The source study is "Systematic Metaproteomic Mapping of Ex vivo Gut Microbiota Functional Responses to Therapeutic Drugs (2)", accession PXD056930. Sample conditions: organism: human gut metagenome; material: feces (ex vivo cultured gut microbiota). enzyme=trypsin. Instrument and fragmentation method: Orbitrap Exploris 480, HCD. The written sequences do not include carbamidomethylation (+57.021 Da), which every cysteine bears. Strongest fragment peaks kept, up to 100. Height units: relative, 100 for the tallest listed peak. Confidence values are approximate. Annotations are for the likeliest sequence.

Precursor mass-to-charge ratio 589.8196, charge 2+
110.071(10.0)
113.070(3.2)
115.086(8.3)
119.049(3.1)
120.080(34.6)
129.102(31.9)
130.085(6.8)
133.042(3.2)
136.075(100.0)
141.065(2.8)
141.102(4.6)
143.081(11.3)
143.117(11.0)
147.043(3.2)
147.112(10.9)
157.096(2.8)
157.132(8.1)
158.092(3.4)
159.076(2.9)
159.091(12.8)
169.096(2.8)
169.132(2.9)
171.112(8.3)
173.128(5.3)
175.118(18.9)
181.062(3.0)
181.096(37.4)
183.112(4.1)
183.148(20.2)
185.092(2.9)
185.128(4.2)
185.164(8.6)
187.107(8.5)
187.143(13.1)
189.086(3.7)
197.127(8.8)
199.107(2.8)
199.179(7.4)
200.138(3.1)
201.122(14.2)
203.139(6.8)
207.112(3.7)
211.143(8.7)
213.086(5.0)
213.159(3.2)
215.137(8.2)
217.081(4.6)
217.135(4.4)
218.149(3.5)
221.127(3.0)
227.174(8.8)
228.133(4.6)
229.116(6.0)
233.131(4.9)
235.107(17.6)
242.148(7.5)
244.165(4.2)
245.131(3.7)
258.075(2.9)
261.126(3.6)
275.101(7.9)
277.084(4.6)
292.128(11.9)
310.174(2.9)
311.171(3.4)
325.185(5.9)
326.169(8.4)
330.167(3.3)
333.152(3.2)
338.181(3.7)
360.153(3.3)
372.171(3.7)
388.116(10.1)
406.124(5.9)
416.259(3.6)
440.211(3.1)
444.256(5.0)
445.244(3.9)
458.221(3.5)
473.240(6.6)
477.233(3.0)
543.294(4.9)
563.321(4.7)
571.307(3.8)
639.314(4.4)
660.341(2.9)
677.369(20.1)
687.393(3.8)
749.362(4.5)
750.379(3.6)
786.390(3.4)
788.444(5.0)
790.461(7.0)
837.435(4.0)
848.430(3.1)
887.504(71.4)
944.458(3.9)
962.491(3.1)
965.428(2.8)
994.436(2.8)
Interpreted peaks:
175.12  y1
416.26  y4
563.32  y5
677.37  y6
887.50  y8
444.26  y8^2+
292.13  b2
158.09  y1-NH3
660.34  y6-NH3
275.10  b2-NH3
242.15  AIG internal
325.19  PIN internal
333.15  NFA internal
543.29  PINFA internal
120.08  imm(F)
136.08  imm(Y)
Call: YQPINFAIGR
Match probability: 99%
Elemental formula: C55H83N15O14; Monoisotopic mass: 1177.6244 Da; Precursor mass error: +0.2 ppm; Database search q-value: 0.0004; Measured neutral mass: 1177.625 Da; Order not fixed by the main ion series: Y1-Q2, P3-I4, A7-G9